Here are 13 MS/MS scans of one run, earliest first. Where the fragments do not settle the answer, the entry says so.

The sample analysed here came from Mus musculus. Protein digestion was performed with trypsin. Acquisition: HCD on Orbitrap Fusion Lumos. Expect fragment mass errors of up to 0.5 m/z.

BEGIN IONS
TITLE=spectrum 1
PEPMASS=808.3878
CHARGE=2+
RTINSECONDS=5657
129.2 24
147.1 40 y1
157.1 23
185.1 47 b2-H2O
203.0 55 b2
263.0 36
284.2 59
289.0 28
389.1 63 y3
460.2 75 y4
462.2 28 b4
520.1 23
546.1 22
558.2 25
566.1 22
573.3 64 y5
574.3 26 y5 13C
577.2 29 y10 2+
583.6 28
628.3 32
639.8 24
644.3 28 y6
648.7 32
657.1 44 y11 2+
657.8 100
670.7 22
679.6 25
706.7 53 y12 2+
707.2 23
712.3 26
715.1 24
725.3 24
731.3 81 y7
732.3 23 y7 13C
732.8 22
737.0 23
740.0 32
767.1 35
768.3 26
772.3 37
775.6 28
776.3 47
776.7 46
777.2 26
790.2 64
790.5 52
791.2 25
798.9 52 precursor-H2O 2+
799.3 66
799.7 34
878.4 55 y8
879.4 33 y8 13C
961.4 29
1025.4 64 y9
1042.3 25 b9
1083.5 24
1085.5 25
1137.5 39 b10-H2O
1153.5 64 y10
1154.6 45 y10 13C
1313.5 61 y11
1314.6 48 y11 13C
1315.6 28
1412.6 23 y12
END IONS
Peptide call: TTVC(cam)QM(ox)FSALANQK as its M+1 isotope - 99%
Share of listed intensity explained: 47%; Protein's organism: Mus musculus

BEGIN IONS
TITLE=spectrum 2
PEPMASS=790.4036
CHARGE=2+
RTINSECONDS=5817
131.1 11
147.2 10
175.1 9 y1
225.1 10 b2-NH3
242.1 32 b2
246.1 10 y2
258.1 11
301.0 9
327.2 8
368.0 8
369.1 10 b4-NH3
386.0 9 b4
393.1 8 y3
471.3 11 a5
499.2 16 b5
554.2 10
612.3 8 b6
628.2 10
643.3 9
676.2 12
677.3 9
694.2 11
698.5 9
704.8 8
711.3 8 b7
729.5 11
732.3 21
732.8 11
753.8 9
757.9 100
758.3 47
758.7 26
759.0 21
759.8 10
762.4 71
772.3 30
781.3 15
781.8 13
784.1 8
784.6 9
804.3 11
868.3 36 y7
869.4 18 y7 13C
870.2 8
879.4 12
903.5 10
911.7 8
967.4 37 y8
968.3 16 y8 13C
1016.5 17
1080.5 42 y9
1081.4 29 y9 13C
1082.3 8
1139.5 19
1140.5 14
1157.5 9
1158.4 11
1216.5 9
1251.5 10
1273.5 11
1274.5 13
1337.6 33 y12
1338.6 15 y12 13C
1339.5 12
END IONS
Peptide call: LQSGILVC(cam)TDVM(ox)AR as its M+1 isotope - 99%
Share of listed intensity explained: 33%; Protein's organism: Mus musculus

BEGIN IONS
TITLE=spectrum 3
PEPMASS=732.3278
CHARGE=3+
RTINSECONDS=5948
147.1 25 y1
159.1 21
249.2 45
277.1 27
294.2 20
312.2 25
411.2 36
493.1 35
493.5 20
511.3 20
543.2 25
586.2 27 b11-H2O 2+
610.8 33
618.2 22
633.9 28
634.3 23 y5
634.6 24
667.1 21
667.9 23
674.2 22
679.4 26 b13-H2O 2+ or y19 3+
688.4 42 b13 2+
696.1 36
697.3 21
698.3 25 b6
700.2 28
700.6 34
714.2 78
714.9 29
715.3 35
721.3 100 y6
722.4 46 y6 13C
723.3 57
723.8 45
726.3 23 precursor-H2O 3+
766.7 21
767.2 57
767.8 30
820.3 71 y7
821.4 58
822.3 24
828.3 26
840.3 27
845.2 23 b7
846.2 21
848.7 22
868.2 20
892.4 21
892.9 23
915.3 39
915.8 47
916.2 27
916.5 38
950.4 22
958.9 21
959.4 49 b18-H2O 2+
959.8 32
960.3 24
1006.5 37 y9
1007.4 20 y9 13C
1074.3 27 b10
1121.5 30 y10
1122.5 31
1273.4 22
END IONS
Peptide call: C(cam)EHDGVM(ox)TGAN(deam)GEVSFINIK - 60%

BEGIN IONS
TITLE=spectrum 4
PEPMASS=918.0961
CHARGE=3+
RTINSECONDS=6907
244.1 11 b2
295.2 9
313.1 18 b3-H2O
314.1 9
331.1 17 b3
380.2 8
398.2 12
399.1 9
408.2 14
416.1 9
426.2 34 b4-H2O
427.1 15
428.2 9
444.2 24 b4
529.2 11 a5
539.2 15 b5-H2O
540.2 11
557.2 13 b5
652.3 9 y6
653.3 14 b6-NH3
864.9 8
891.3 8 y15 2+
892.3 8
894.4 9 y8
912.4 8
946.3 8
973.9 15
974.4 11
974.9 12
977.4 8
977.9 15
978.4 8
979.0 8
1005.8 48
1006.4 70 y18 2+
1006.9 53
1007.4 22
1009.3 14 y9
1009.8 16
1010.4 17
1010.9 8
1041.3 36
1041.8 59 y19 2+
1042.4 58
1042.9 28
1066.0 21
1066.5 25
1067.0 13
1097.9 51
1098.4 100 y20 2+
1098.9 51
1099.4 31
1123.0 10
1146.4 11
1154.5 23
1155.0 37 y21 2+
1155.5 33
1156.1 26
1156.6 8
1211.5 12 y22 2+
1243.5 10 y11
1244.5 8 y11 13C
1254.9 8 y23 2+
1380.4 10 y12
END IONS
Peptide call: ENSLILAGGDC(cam)QLHSM(ox)DLETGAFTR as its M+1 isotope - 98%
Share of listed intensity explained: 39%; Protein's organism: Mus musculus

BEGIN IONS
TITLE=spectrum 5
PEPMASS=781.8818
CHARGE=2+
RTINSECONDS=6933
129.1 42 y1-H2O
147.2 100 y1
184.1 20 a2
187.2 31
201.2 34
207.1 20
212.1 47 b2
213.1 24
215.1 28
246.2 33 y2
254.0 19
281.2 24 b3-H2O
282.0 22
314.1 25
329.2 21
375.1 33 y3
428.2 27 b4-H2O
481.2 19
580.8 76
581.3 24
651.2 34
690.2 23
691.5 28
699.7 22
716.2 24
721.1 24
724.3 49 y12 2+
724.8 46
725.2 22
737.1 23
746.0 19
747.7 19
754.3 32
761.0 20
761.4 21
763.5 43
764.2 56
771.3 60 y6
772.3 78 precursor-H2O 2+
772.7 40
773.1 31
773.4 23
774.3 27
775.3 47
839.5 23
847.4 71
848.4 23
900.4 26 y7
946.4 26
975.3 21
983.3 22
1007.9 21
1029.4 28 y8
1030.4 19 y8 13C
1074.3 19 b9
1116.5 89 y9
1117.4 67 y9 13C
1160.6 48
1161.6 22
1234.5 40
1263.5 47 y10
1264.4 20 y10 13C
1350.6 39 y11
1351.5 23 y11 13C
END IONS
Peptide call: NPSFSEEPWLEVK as its M+1 isotope - 99%
Share of listed intensity explained: 41%; Protein's organism: Mus musculus

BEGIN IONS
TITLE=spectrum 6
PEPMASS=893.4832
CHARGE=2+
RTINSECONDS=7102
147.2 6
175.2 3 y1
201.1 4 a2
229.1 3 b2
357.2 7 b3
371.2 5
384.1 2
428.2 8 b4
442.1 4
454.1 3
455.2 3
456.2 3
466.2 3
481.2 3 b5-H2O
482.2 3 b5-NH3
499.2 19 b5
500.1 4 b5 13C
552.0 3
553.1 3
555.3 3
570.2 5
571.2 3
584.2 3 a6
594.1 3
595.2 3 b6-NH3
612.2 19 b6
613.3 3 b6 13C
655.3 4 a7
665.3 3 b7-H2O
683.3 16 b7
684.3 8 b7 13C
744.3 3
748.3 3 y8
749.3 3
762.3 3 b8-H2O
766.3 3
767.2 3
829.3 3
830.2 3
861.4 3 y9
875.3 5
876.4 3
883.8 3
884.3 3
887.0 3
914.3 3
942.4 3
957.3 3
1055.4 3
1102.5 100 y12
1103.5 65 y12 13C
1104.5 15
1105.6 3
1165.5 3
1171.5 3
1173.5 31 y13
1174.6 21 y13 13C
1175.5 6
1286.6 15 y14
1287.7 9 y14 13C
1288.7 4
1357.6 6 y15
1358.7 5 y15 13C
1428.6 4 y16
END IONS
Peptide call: DLQAALAPGSLATTAAGTR as its M+1 isotope - 99%
Share of listed intensity explained: 75%; Protein's organism: Mus musculus

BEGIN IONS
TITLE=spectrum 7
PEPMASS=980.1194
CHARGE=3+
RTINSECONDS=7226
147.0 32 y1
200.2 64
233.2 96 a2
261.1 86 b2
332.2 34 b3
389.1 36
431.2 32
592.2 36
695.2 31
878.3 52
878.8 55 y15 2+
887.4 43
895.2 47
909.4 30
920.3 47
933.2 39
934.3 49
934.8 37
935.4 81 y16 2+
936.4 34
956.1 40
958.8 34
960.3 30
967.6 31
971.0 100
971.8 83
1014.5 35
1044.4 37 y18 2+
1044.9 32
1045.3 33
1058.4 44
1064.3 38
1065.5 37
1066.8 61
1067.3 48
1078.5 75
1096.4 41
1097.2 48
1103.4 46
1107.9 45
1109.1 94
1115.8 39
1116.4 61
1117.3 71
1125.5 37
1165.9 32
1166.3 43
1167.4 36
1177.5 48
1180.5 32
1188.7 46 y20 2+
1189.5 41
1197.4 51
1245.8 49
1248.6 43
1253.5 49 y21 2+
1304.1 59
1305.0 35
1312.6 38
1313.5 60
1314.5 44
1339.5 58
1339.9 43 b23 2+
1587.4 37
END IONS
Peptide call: LFATEEC(cam)FAIC(cam)NQALQM(ox)HGGYGYLK as its M+1 isotope - 50% or LFATEEC(cam)FAIC(cam)N(deam)QALQM(ox)HGGYGYLK - 15%

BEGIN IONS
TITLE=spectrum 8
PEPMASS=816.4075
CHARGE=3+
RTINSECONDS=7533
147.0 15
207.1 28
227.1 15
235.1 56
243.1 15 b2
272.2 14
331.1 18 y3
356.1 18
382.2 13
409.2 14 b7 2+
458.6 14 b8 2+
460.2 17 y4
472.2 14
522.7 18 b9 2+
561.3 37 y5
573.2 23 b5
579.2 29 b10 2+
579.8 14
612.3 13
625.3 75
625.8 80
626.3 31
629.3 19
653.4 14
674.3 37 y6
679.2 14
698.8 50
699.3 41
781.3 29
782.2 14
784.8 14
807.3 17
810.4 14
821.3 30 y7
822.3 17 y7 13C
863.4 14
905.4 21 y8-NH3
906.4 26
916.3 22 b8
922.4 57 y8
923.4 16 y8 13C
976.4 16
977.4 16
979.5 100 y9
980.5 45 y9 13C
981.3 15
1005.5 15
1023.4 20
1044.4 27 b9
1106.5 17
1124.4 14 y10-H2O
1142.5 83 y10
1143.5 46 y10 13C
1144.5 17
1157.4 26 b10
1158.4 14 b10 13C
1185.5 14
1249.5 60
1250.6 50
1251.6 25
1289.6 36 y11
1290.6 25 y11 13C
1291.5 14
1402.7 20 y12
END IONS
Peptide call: NKSENPM(ox)VQLFYGTFLTEGVR as its M+1 isotope - 98%
Share of listed intensity explained: 47%; Protein's organism: Mus musculus

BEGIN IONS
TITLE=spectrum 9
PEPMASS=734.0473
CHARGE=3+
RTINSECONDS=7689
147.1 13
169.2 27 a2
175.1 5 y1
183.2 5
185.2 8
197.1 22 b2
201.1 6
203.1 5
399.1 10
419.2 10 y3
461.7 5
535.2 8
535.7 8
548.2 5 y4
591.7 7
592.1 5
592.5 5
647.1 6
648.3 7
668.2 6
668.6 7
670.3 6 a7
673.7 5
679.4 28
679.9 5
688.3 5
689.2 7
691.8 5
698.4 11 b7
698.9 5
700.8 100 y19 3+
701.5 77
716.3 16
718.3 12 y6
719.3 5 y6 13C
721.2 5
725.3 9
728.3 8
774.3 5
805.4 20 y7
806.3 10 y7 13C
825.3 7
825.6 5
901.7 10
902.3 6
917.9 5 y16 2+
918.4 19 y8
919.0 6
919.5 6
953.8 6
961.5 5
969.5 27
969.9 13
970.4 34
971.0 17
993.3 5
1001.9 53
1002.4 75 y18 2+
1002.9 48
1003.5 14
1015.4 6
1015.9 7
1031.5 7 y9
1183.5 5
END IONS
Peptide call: VPPASVFEGHM(ox)LLSGLEPFR as its M+1 isotope - 99%
Share of listed intensity explained: 37%; Protein's organism: Mus musculus

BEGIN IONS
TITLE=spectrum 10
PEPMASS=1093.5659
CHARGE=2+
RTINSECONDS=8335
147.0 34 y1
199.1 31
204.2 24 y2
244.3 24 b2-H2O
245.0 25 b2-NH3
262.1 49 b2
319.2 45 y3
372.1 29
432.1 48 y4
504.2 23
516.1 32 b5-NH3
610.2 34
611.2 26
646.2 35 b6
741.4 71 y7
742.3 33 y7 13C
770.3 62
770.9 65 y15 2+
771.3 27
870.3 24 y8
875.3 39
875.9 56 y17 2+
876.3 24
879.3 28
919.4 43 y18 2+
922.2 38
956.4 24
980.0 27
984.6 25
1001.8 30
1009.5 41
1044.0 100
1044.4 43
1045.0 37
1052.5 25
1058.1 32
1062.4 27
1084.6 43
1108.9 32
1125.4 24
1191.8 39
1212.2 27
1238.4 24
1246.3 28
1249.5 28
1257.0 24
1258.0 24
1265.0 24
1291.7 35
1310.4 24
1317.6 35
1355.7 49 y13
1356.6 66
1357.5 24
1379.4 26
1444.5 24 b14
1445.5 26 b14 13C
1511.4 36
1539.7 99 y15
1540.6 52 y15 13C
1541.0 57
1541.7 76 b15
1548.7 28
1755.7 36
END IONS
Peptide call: NFSSPLPSPAGM(ox)LEPLVLDGK as its M+1 isotope - 95%
Share of listed intensity explained: 39%; Protein's organism: Mus musculus

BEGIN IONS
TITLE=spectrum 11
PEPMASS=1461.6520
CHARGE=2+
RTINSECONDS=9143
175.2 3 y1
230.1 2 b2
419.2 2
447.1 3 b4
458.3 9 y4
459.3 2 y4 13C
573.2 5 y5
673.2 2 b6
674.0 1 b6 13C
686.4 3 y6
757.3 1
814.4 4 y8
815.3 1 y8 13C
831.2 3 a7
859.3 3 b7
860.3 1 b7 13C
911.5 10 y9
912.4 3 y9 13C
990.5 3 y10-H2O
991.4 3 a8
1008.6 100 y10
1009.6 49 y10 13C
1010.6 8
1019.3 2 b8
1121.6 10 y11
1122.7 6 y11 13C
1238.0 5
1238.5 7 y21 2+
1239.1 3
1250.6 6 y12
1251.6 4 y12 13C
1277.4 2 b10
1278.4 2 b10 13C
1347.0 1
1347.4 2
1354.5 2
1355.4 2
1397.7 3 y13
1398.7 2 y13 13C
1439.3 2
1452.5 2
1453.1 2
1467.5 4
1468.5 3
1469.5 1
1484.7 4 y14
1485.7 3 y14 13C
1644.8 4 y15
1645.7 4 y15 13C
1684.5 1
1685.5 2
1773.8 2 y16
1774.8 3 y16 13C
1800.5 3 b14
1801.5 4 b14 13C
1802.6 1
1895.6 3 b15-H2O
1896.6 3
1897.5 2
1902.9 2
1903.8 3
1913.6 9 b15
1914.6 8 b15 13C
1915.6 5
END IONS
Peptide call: TQGC(cam)PEWC(cam)EEC(cam)SFELPPGALDGLLR as its M+1 isotope - 99%
Share of listed intensity explained: 84%; Protein's organism: Mus musculus

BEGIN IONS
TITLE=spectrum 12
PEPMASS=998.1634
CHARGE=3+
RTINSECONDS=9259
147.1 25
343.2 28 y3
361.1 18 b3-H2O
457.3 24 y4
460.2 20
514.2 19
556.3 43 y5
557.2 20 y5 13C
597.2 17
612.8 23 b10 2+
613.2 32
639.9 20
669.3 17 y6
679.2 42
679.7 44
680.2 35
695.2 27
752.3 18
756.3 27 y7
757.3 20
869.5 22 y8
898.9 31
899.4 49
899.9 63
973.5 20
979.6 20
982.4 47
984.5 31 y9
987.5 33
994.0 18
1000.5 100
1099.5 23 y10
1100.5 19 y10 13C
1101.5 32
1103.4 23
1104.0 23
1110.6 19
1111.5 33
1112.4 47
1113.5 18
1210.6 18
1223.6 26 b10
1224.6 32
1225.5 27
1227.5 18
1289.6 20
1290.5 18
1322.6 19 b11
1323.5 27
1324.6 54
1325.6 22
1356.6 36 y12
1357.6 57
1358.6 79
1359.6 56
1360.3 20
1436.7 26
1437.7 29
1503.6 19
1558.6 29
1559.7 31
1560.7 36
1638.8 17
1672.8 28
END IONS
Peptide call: HIQEWGPFDLVIGGSPC(cam)N(deam)DLSIVNPAR - 60% or HIQ(deam)EWGPFDLVIGGSPC(cam)NDLSIVNPAR - 20%

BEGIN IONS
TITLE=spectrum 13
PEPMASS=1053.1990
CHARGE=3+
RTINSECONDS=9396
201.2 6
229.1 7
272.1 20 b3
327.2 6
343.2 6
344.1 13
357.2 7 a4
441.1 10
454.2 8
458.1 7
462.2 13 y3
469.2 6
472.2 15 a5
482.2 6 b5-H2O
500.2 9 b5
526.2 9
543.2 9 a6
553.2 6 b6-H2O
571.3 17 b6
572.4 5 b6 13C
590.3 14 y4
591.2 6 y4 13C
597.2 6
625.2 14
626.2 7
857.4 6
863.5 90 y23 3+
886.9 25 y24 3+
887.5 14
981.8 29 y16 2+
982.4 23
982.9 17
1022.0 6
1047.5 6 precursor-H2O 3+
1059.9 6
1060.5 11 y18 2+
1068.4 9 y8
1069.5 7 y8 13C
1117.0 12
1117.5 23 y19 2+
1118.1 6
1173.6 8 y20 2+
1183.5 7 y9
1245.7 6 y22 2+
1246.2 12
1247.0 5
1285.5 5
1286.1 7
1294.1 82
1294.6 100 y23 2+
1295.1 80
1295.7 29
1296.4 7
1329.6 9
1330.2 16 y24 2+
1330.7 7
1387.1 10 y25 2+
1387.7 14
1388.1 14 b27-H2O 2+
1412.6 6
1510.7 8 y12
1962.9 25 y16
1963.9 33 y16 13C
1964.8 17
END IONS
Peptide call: GVDLDAPGSINGVPLLEVDLDSFEDKPW(kyn)R - 85%
Mass error: +4.3 ppm; Share of listed intensity explained: 54%; Protein's organism: Mus musculus